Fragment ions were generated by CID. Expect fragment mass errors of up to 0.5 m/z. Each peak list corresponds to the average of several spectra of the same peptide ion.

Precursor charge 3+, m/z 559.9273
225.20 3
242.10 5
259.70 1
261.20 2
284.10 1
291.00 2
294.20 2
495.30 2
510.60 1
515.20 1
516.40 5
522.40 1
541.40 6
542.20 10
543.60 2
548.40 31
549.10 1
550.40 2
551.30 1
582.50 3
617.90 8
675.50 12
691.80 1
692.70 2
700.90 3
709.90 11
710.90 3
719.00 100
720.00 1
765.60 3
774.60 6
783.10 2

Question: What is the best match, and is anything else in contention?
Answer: LQSDASNQSNDKENK (firm)

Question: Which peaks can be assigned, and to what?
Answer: 225.20: b2-NH3, 242.10: b2, 261.20: y2, 582.50: y10²⁺, 617.90: y11²⁺, 675.50: y12²⁺, 719.00: y13²⁺, 783.10: y14²⁺

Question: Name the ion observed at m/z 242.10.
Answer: m/z 242.10 is due to b2, that is, the first 2 residues (LQ), charge 1+.

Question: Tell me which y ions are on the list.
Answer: y2, y10, y11, y12, y13 and y14.

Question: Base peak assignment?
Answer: At m/z 719.00 the ion is y13²⁺, which denotes the last 13 residues (SDASNQSNDKENK), charge 2+.